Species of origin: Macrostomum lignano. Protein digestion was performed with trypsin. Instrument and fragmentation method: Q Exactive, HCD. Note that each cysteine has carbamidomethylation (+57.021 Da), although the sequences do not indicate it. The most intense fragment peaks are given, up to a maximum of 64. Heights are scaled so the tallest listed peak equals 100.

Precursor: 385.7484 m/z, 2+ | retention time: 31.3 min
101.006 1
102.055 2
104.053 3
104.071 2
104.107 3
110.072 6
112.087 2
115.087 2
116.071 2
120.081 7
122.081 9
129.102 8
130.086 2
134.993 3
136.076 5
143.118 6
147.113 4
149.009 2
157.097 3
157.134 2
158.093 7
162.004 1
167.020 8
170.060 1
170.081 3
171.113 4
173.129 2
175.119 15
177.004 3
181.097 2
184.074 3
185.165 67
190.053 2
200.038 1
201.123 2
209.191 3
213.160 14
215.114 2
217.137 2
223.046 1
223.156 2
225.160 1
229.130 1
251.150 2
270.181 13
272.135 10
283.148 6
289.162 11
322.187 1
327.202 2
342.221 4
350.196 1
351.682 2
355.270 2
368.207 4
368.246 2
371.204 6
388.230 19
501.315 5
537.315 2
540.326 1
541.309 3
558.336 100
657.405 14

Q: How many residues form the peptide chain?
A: 8 residues in total.

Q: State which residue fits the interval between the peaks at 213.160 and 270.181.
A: The peaks are 57.021 apart, matching glycine (G) with residue mass 57.021.

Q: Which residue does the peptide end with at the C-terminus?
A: Arginine (R).

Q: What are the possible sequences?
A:
1. LVGLVGGR - 0.99

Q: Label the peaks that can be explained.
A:
175.12,y1
289.16,y3
388.23,y4
501.32,y5
558.34,y6
657.41,y7
213.16,b2
270.18,b3
158.09,y1-NH3
215.11,y2-NH3
272.14,y3-NH3
371.20,y4-NH3
541.31,y6-NH3
185.17,a2
129.10,internal VG-CO
143.12,internal GL-CO
157.10,internal VG
171.11,internal GL
327.20,internal GLVG
112.09,imm(R-NH3)

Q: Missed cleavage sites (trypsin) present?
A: It has none.

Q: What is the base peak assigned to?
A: m/z 558.336: y6, the last 6 residues (GLVGGR), charge 1+.

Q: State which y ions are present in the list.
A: y1, y3, y4, y5, y6 and y7.

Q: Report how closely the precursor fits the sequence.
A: Expected m/z 385.7478; deviation +1.6 ppm.